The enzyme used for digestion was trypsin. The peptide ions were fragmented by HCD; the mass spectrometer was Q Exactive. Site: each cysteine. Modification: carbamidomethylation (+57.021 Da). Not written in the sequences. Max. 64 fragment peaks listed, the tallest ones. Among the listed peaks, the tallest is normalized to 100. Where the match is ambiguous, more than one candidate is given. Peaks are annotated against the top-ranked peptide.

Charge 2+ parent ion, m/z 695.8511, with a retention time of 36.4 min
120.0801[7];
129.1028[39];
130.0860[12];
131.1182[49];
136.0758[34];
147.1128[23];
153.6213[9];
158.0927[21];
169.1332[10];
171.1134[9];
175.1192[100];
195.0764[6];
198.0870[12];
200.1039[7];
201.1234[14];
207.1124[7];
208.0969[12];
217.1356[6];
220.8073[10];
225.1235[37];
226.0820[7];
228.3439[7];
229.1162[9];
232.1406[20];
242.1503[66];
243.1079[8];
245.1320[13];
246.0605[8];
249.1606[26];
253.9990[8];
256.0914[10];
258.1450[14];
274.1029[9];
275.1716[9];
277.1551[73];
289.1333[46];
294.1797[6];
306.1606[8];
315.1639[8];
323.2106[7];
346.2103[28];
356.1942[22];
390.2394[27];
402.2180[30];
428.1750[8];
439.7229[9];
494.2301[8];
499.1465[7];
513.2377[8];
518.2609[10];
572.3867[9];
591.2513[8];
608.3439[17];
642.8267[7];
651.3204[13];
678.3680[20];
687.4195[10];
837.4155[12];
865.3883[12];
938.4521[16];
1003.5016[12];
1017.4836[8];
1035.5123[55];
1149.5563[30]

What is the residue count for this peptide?
Length: 12 residues.

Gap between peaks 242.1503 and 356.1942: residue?
The difference is 114.0439, which corresponds to asparagine (N), residue mass 114.0429.

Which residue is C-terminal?
K, lysine.

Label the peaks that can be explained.
y1 +K (147.1128) | y2 +Q (275.1716) | y3 +A (346.2103) | y5 +YV (608.3439) | y7 +ND (837.4155) | y8 +T (938.4521) | y9 +P (1035.5123) | y9^2 (518.2609) | y10 +N (1149.5563) | b2 +LQ (242.1503) | b3 +N (356.1942) | y1-18 (129.1028) | y1-17 (130.0860) | y2-17 (258.1450) | b2-17 (225.1235) | imm. Y (136.0758)

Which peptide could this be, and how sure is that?
#1 LQNPTNDYVAQK [99%]

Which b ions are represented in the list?
b2 and b3.

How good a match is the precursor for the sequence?
theoretical_mz=695.8517; error=-0.9 ppm.

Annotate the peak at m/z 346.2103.
m/z 346.2103 is labelled y3, which refers to the last 3 residues (AQK), charge 1+.

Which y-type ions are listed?
y1, y2, y3, y5, y7, y8, y9 and y10.